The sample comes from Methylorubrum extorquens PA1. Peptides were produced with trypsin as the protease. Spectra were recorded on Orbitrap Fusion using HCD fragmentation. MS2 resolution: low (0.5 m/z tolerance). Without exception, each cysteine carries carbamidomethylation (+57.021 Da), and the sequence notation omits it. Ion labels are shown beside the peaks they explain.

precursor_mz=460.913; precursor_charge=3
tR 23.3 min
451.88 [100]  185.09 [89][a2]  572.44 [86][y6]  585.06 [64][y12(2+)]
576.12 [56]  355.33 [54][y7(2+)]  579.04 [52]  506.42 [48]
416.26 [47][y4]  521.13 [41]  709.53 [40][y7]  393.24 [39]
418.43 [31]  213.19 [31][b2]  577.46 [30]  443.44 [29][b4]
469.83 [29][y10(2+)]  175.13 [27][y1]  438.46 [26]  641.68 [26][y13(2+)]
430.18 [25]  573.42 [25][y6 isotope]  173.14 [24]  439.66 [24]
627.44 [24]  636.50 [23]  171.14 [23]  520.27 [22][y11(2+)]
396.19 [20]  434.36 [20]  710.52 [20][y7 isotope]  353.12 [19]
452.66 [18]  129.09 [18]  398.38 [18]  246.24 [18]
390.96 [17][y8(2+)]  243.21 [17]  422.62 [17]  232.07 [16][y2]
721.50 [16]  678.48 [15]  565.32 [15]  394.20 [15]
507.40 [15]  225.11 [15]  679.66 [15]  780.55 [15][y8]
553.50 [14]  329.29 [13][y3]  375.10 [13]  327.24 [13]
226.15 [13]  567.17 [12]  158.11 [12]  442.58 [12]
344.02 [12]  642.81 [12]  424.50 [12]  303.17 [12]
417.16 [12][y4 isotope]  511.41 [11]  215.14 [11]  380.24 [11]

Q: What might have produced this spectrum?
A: VLETASAHGVSPGR
P(correct): 99%
Close rivals: none in contention

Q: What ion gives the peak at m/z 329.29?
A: Ion y3 is the peak at m/z 329.29: the last 3 residues (PGR), charge 1+.

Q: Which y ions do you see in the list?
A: y1, y2, y3, y4, y6, y7, y8, y10, y11, y12 and y13.

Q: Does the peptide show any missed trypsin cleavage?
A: Missed sites: 0.